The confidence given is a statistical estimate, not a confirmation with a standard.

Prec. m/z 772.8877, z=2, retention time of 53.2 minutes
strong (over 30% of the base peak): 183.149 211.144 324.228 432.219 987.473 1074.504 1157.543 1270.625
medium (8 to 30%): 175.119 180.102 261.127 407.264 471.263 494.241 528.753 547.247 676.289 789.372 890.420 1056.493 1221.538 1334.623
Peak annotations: a2+ 183.15, b2+ 211.14, y8+ 987.47, y9+ 1074.50, y10-CH4SO+ 1157.54, b3+ 324.23, y11-CH4SO+ 1270.63, y3+ 432.22, y10+ 1221.54, y1+ 175.12, b4+ 471.26, y11+ 1334.62, internal LM[+15.9949] 261.13, y6+ 789.37, y7+ 890.42, y4+ 547.25, y8++ 494.24, y5+ 676.29, y9-H2O++ 528.75, y9-H2O+ 1056.49, b4-CH4SO+ 407.26
Best hit: PLLM[+15.9949]SPTLEDQER (confidence 0.99)
Formula: C65H109N17O24S
Precursor error: +3.6 ppm
Backbone bonds with an ion: 10 of 12
Protein match: Splicing factor 3B subunit 1 (SF3B1, O75533)
Location: 537-549
Residues whose order the peaks leave open: P1-L2, Q11-E12

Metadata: Organism of origin: Homo sapiens. Experimental condition: clinical group: histologically normal; time: adult; material: B cells; extract: SDS-PAGE gel protein fractionation; method: gel fractionation, LTQ Orbitrap Elite; fraction: 04. The fragmentation method was HCD.